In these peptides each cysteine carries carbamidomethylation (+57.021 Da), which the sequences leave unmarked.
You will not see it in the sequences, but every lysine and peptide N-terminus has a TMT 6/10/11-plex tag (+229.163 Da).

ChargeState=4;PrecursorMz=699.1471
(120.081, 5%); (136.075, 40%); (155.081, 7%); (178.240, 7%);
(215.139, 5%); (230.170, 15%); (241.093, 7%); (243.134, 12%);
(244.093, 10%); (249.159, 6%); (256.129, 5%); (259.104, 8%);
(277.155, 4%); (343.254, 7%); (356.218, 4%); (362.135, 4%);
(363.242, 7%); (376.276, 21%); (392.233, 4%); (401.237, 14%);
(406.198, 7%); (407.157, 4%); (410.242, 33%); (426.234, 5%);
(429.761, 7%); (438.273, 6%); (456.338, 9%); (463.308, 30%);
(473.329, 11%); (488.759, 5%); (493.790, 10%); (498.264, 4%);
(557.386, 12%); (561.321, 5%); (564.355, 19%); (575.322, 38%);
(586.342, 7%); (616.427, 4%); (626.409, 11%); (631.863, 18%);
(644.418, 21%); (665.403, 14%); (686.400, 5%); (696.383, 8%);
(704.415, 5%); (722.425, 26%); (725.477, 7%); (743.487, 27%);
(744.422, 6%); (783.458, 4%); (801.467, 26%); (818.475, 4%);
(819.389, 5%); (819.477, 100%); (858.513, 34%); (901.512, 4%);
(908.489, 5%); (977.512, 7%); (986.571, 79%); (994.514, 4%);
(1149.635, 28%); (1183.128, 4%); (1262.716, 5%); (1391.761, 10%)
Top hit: ILTSVDQYLELVGNSLPGTTSK
Probability correct: 0.99
Modified residues: only the fixed ones
Calculated monoisotopic mass: 2792.5577 Da
Mass error: +0.6 ppm
Share of listed intensity explained: 78%
Bond coverage: 16 of 21
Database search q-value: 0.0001
Organism: Felis catus
Observed mass: 2792.559 Da
Residues the ladder does not order: L11-L16
Peak labels:
819.477  y(6)
986.571  b(7)
136.075  Imm-Y
858.513  b(6)
410.242  y(6)++
463.308  y(2)
1149.635  b(8)
743.487  b(5)
801.467  y(6)-H2O
722.425  y(5)
644.418  b(4)
376.276  y(1)
564.355  y(3)
230.170  tag ion
401.237  y(6)-H2O++
665.403  y(4)
243.134  internal LE
557.386  b(3)
626.409  b(4)-H2O
1391.761  b(10)
244.093  internal DQ
456.338  b(2)
259.104  internal GNS
343.254  b(1)
725.477  b(5)-H2O
155.081  internal PG
241.093  internal GNS-H2O
406.198  internal YLE
249.159  internal YL-CO
1262.716  b(9)
215.139  internal LT
256.129  internal PGT
704.415  y(5)-H2O
616.427  a(4)
356.218  internal LEL
277.155  internal YL
407.157  internal DQY

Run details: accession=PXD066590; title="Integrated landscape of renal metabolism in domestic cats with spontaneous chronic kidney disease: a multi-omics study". Source species: Felis catus. Proteins were subjected to digestion with trypsin. For these measurements the instrument was Orbitrap Fusion Lumos.